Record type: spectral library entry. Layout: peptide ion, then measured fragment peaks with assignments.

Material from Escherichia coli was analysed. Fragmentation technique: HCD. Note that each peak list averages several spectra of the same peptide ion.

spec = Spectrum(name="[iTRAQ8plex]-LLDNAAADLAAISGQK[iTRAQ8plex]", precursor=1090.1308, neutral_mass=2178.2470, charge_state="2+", moz=[101.0719, 110.0723, 129.1032, 136.0769, 139.0875, 141.0940, 141.1035, 143.1013, 143.1103, 145.1014, 145.1108, 147.1095, 149.1175, 157.0982, 159.1051, 161.1117, 163.1120, 165.1189, 166.1025, 175.1201, 186.0891, 188.1118, 201.1250, 201.1845, 203.1850, 205.1916, 219.1948, 221.1955, 223.2023, 233.1336, 251.1441, 258.1094, 259.0955, 300.1575, 304.2291, 305.2112, 323.2232, 344.1657, 371.1966, 388.2862, 390.3012, 401.1878, 416.2498, 417.2963, 418.2968, 442.2331, 451.3185, 451.7690, 470.2110, 487.2350, 488.2241, 503.3872, 505.2475, 513.2706, 531.3815, 542.2707, 544.8011, 548.4098, 561.3676, 562.3524, 579.3786, 601.3475, 613.3085, 618.3320, 636.4002, 636.8627, 645.4168, 646.4100, 723.4327, 732.4576, 760.4529, 787.4802, 803.4971, 831.4907, 836.5176, 874.5290, 902.5277, 907.5561, 973.5647, 978.5927, 1071.5795, 1081.1324, 1081.6281, 1201.6801, 1206.7041, 1272.7173, 1277.7426, 1326.7198, 1343.7557, 1348.7806, 1419.8149, 1456.8364, 1533.8634, 1543.8552, 1648.8854, 1728.9410, 1761.9723, 1858.0415, 1875.0566, 1961.0637], int=[4, 8, 3, 9, 18, 12, 13, 25, 7, 27, 18, 22, 17, 6, 4, 7, 11, 4, 3, 6, 3, 4, 2, 54, 16, 20, 40, 11, 15, 3, 4, 2, 3, 3, 9, 35, 6, 5, 4, 3, 16, 3, 3, 5, 100, 4, 45, 5, 5, 4, 3, 7, 6, 3, 31, 3, 5, 3, 2, 4, 6, 4, 2, 3, 23, 3, 3, 58, 43, 2, 29, 3, 8, 30, 15, 3, 28, 17, 16, 14, 4, 3, 8, 17, 9, 20, 9, 2, 21, 8, 4, 10, 9, 3, 6, 3, 8, 4, 19, 2], annotation=["imm(Q)", "", "", "", "", "", "", "", "", "", "", "", "", "", "", "", "", "", "", "", "int. NA", "", "int. IS", "", "", "", "", "", "", "", "", "int. AAD", "", "int. ADL", "", "cleaved tag", "", "", "int. AADL", "", "a1", "", "", "", "b1", "", "y1", "", "", "", "", "a2", "", "", "b2", "", "", "", "y2-H2O", "y2-NH3", "y2", "", "", "", "y3", "", "", "b3", "y4", "a4", "b4", "", "a5", "b5", "y5", "a6", "b6", "y6", "b7", "y7", "", "precursor-H2O++", "precursor-NH3++", "b9", "y9", "b10", "y10", "b11-NH3", "b11", "y11", "y12", "b12", "y13", "b13", "y14", "b15", "y15", "", "", ""])
Match probability: 99%

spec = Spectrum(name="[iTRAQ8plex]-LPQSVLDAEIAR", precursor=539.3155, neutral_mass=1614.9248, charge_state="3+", moz=[101.0718, 102.0558, 103.0549, 104.0535, 110.0721, 127.0874, 129.1029, 130.0663, 136.0765, 139.0873, 141.0937, 141.1030, 143.1005, 143.1103, 145.1008, 145.1104, 147.1087, 149.1172, 153.1094, 155.0824, 157.0978, 158.0818, 158.0933, 159.0773, 159.0929, 159.1141, 160.0885, 161.1114, 162.0950, 163.0986, 163.1117, 165.1185, 166.1024, 167.0562, 169.0977, 175.1199, 183.1139, 185.1294, 185.1656, 187.0727, 187.1085, 198.0883, 198.1246, 201.0882, 201.1245, 201.1839, 203.1846, 205.1913, 219.1943, 221.1953, 223.2017, 226.1196, 229.1196, 229.1308, 246.1572, 259.0940, 266.6917, 274.6887, 278.1151, 295.1415, 299.0632, 300.0639, 300.1568, 301.0613, 304.2282, 305.2108, 313.1519, 316.1155, 323.2219, 342.2149, 356.7184, 359.2417, 390.3006, 392.2455, 394.2118, 417.2940, 418.0363, 418.2958, 429.2006, 434.2531, 451.3175, 488.2846, 542.2920, 548.3713, 559.3230, 564.4012, 620.3561, 643.4091, 674.3505, 696.3489, 712.4304, 730.4426, 767.4019, 787.4341, 838.4620, 866.4563, 886.5034, 937.5277, 973.5354, 1084.5699], int=[6, 7, 2, 3, 9, 3, 2, 4, 6, 6, 4, 9, 9, 3, 12, 5, 9, 6, 9, 4, 4, 23, 4, 3, 6, 6, 4, 5, 4, 7, 5, 4, 20, 2, 3, 21, 2, 2, 2, 5, 3, 2, 5, 4, 3, 15, 4, 5, 13, 3, 4, 21, 4, 3, 4, 5, 2, 6, 2, 22, 3, 4, 3, 6, 7, 18, 8, 8, 3, 3, 3, 9, 10, 4, 2, 5, 2, 100, 4, 2, 16, 5, 2, 11, 29, 3, 8, 4, 27, 4, 9, 5, 10, 27, 6, 5, 5, 3, 12, 3], annotation=["imm(Q)", "imm(E)", "", "", "", "", "", "", "", "", "", "", "", "", "", "", "", "", "", "", "", "", "y1-NH3", "", "", "", "", "", "", "", "", "", "", "", "", "y1", "", "", "", "", "", "", "", "", "", "", "", "", "", "", "", "", "", "y2-NH3", "y2", "", "", "", "", "int. PQS-H2O", "", "", "int. LDA", "", "", "cleaved tag", "int. PQS", "int. DAE", "", "y3-NH3", "", "y3", "a1", "", "", "", "", "b1", "int. LDAE", "", "", "y4", "y5-NH3", "", "y5", "", "", "b3", "y6", "", "b4-H2O", "b4", "", "y7", "", "", "y8", "", "y9", "y10-NH3"])
Match probability: 99%

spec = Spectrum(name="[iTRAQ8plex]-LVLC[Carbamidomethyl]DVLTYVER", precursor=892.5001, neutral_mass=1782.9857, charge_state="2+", moz=[101.0722, 102.0562, 104.0542, 110.0726, 129.1036, 130.0664, 131.0906, 133.0442, 136.0770, 139.0879, 141.0943, 141.1037, 143.1012, 143.1113, 145.1014, 145.1110, 147.1095, 149.1178, 155.0829, 157.0986, 158.0941, 159.0930, 159.1055, 160.0898, 161.1115, 162.0954, 162.1333, 163.0993, 163.1124, 165.1191, 166.1033, 169.0984, 169.1348, 171.1141, 175.1207, 183.1145, 183.1510, 185.1665, 187.0730, 187.0904, 187.1459, 197.1301, 199.1097, 201.1261, 201.1849, 203.1857, 205.1921, 211.1465, 212.1045, 213.0889, 213.1613, 215.1401, 217.1376, 219.1953, 221.1963, 223.2030, 226.1202, 228.1361, 229.1205, 233.1321, 244.0948, 244.1389, 246.1463, 255.0880, 257.0952, 259.0956, 261.1015, 304.1645, 304.2296, 305.2123, 323.2230, 371.2172, 376.2519, 390.3022, 404.2823, 418.2973, 428.2387, 433.2689, 440.2800, 451.3190, 517.3677, 542.2939, 548.3690, 604.3655, 630.4533, 645.3564, 780.4391, 782.4693, 879.5023, 905.5125, 994.5254, 1004.5641, 1154.5544, 1155.5741, 1267.6498, 1269.6479, 1366.7205, 1479.8018, 1566.7888, 1641.8766], int=[20, 19, 16, 85, 8, 16, 27, 9, 62, 24, 19, 26, 32, 7, 40, 19, 31, 23, 11, 14, 9, 36, 9, 7, 15, 10, 7, 15, 18, 13, 28, 9, 11, 7, 70, 9, 11, 8, 8, 7, 7, 12, 10, 14, 83, 18, 28, 11, 12, 7, 7, 10, 10, 60, 20, 21, 12, 8, 13, 9, 7, 23, 11, 9, 7, 30, 11, 8, 14, 39, 33, 13, 7, 16, 20, 100, 11, 8, 7, 32, 38, 21, 7, 8, 10, 9, 9, 8, 32, 13, 8, 8, 20, 11, 34, 8, 40, 49, 8, 8], annotation=["", "imm(E)", "", "", "", "", "", "imm(C(cam))", "imm(Y)", "", "", "", "", "", "", "", "", "", "", "", "y1-NH3", "", "", "", "", "", "", "", "", "", "", "", "", "", "y1", "", "", "", "", "", "", "", "", "", "", "", "", "", "", "", "", "", "", "", "", "", "", "", "", "", "", "", "", "", "", "", "", "y2", "", "cleaved tag", "", "", "", "a1", "", "b1", "", "", "", "", "b2", "", "", "", "b3", "", "y6", "", "y7", "b5", "y8", "b6", "y9", "y9 M+1", "y10", "", "y11", "", "", ""])
Match probability: 99%

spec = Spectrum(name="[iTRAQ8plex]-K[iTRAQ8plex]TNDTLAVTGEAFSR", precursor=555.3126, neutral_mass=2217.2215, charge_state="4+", moz=[101.0717, 102.0556, 110.0719, 131.0818, 136.0761, 139.0869, 141.0663, 141.0934, 141.1028, 143.1004, 143.1187, 145.1006, 145.1102, 147.1086, 149.1172, 153.1091, 157.0980, 158.0814, 158.0929, 159.0769, 160.0884, 161.1109, 162.0957, 163.0984, 163.1114, 165.1181, 166.1022, 171.1134, 173.1286, 175.1198, 187.0723, 191.1191, 193.1227, 201.0881, 201.1237, 201.1837, 203.1841, 205.1911, 219.1940, 221.1948, 223.2014, 245.1250, 258.1087, 262.1519, 288.1191, 305.2103, 323.2210, 356.5485, 359.1574, 368.7573, 369.2584, 384.2270, 384.5582, 390.2316, 392.1961, 409.2204, 418.2958, 419.7802, 420.2341, 451.3169, 476.8045, 480.2584, 485.3171, 508.3394, 527.3605, 529.3483, 533.8173, 534.3184, 562.8330, 570.8463, 575.3350, 575.8367, 579.3725, 583.3019, 584.3447, 584.8425, 591.2856, 605.3751, 609.3010, 619.3733, 627.3873, 632.3802, 640.8866, 641.3845, 662.9080, 666.3228, 668.3166, 676.9028, 678.4167, 711.3621, 749.3639, 763.4301, 767.3712, 807.4341, 811.3762, 848.4336, 866.4393, 882.4231, 937.4739, 969.5406], int=[5, 19, 16, 8, 6, 9, 7, 6, 9, 14, 10, 16, 7, 14, 7, 19, 6, 8, 12, 19, 6, 5, 11, 28, 12, 9, 41, 4, 6, 47, 16, 5, 6, 5, 9, 42, 9, 11, 39, 8, 9, 16, 11, 16, 8, 19, 11, 8, 5, 5, 36, 5, 6, 12, 6, 21, 29, 11, 4, 14, 14, 44, 6, 9, 6, 13, 9, 100, 21, 12, 7, 56, 6, 9, 8, 81, 5, 5, 19, 10, 25, 18, 6, 62, 5, 69, 5, 57, 5, 8, 5, 5, 65, 17, 7, 5, 16, 5, 11, 5], annotation=["", "imm(E)", "", "int. TG-CO", "", "", "int. TG-H2O", "", "", "", "int. AV-CO", "", "", "", "", "", "", "", "y1-NH3", "int. TG", "", "", "", "", "", "", "", "int. AV", "int. VT-CO", "y1", "int. GE", "", "", "int. EA", "int. VT", "", "", "", "", "", "", "y2-NH3", "int. GEA", "y2", "int. TGE", "cleaved tag", "", "", "int. TGEA", "", "b1++", "", "", "", "y3-NH3", "y3", "", "b2++", "", "", "b3++", "y4", "", "", "", "", "", "b4++", "", "", "", "b5-H2O++", "", "", "", "b5++", "y5-H2O", "", "y5", "", "", "b6-H2O++", "", "b6++", "", "y6", "", "b7++", "", "", "y7-H2O", "", "y7", "", "", "y8-H2O", "y8", "", "y9", ""])
Match probability: 99%